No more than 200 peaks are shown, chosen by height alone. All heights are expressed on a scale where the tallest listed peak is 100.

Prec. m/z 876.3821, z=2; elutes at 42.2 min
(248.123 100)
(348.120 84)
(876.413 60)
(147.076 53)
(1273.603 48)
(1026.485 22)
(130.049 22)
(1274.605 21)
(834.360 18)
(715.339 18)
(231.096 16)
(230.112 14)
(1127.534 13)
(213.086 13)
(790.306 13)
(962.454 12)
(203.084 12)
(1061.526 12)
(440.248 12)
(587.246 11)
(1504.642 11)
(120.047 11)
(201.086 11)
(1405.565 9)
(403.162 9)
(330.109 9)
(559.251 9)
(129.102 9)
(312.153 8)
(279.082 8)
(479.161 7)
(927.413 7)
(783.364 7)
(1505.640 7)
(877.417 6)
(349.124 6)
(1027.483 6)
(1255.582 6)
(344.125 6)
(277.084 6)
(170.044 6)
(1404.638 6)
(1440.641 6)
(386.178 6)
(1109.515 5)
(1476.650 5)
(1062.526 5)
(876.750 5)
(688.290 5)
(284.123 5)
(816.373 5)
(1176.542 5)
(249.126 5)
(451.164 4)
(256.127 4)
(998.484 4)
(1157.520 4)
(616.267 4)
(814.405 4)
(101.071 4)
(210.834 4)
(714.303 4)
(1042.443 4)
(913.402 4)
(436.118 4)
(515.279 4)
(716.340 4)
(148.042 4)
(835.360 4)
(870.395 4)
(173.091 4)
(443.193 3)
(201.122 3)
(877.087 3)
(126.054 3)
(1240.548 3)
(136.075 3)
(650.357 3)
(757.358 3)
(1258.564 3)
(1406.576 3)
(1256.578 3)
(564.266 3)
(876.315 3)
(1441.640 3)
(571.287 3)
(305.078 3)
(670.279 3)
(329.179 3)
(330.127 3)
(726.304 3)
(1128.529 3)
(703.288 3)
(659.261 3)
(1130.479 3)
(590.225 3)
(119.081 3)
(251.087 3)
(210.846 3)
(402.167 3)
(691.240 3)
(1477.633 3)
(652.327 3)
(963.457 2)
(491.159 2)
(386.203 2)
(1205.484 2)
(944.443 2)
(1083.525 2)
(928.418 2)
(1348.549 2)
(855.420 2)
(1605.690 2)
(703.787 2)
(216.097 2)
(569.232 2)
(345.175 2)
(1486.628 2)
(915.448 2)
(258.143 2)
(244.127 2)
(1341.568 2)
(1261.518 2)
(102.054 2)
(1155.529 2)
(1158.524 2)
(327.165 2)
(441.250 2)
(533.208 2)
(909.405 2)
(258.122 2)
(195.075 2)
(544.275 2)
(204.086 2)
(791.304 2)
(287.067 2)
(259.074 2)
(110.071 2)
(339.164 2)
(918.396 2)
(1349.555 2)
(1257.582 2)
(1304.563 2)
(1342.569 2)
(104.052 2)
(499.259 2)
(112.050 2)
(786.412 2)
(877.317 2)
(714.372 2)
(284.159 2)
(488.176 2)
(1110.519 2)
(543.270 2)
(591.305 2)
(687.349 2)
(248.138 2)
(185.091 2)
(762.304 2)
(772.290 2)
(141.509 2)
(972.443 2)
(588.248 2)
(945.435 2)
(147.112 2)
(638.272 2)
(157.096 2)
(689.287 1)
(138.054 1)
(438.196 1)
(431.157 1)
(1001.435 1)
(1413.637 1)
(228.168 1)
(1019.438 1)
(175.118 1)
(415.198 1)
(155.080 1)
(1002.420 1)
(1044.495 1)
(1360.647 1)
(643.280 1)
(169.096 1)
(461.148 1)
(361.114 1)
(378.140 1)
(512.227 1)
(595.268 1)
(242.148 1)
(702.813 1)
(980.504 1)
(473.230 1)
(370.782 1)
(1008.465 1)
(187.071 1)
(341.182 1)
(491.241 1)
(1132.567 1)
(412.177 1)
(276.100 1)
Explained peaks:
| m/z | ion |
|---|---|
| 248.12 | y2 |
| 348.12 | b3 |
| 147.08 | y1 |
| 1273.60 | y12 |
| 130.05 | y1-NH3 |
| 1274.61 | y12+i |
| 834.36 | y8 |
| 231.10 | y2-NH3 |
| 230.11 | y2-H2O |
| 213.09 | internal-PD |
| 790.31 | b7 |
| 962.45 | y9 |
| 1061.53 | y10 |
| 440.25 | internal-PDVK |
| 587.25 | internal-PDMSGV |
| 1504.64 | b14 |
| 201.09 | b2 |
| 1405.57 | b13 |
| 330.11 | b3-H2O |
| 129.10 | internal-GV-CO |
| 312.15 | internal-PDV |
| 279.08 | internal-M[+15.9949]M |
| 479.16 | b4 |
| 1505.64 | b14+i |
| 349.12 | b3+i |
| 1255.58 | y12-H2O |
| 344.13 | internal-MPD |
| 277.08 | internal-EM[+15.9949] |
| 1404.64 | y13 |
| 1440.64 | b14-CH4SO |
| 1476.65 | a14 |
| 1062.53 | y10+i |
| 284.12 | b3-CH4SO |
| 1176.54 | y11 |
| 249.13 | y2+i |
| 451.16 | a4 |
| 101.07 | imm. Q |
| 835.36 | y8+i |
| 173.09 | a2 |
| 443.19 | internal-MPDV |
| 201.12 | internal-VT |
| 1406.58 | b13+i |
| 1256.58 | y12-H2O+i |
| 1441.64 | b14-CH4SO+i |
| 329.18 | y3-H2O |
| 726.30 | b7-CH4SO |
| 703.29 | b13^2 |
| 1130.48 | b10 |
| 251.09 | internal-M[+15.9949]M-CO |
| 691.24 | b6 |
| 652.33 | internal-PDVKPD |
| 963.46 | y9+i |
| 491.16 | internal-M[+15.9949]MPD |
| 386.20 | y4-H2O |
| 944.44 | y9-H2O |
| 1348.55 | b12 |
| 1605.69 | b15 |
| 703.79 | b13^2+i |
| 345.18 | internal-SGVT |
| 1486.63 | b14-H2O |
| 258.14 | internal-GVT |
| 244.13 | internal-SGV |
| 1341.57 | b13-CH4SO |
| 1261.52 | b11 |
| 102.05 | imm. E |
| 441.25 | internal-PDVK+i |
| 791.30 | b7+i |
| 259.07 | internal-EM[+15.9949]-H2O |
| 918.40 | b8 |
| 1349.56 | b12+i |
| 1257.58 | y12-H2O+2i |
| 1342.57 | b13-CH4SO+i |
| 104.05 | imm. M |
| 488.18 | internal-PDMSG |
| 185.09 | internal-PD-CO |
| 772.29 | b7-H2O |
| 588.25 | internal-PDMSGV+i |
| 157.10 | internal-GV |
| 431.16 | internal-PDMS |
| 228.17 | internal-VK |
| 1044.50 | y10-NH3 |
| 461.15 | b4-H2O |
| 473.23 | y5-H2O |
| 341.18 | internal-KPD |
| 491.24 | y5 |
| 276.10 | internal-MSG |
ID: AEM[+15.9949]MPDVKPDMSGVTQ (secure, 99%)
Modifications: oxidation on M3 | Molecular formula: C71H118N18O27S3 | Theoretical neutral mass: 1750.7576 Da | Precursor error: -4.5 ppm | Source protein: Microtubule-associated protein futsch-like (LOC116298974, A0A6P8ICI1)

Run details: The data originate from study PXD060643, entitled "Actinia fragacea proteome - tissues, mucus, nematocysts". The specimen is from Actinia fragacea. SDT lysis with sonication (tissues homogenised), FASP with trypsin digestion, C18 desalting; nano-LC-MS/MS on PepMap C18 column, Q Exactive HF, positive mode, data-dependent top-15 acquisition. The digestion used trypsin. The peptide ions were fragmented by HCD; the mass spectrometer was Q Exactive HF.